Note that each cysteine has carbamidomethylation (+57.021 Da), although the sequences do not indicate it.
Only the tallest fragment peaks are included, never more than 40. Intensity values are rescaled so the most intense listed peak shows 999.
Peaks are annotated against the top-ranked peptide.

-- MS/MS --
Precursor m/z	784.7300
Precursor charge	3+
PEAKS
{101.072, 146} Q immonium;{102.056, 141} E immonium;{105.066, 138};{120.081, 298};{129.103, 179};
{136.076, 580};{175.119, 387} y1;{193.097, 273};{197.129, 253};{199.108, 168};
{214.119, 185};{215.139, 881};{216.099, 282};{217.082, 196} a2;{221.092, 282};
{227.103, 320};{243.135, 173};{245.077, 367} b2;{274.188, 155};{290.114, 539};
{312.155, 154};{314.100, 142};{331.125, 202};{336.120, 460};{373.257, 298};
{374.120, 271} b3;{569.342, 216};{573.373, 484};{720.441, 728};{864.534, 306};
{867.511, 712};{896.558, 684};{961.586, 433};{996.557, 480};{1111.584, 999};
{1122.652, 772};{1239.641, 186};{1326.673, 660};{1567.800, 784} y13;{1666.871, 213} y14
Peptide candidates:
1) DEEVNVVPEIEEALEQKPER: 65%

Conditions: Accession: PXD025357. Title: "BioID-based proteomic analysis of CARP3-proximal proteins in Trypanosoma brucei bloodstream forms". Taxonomy: Trypanosoma brucei. Digest: trypsin. Which instrument? Q Exactive. Fragment peaks have been charge-reduced to 1+ wherever their charge could be determined.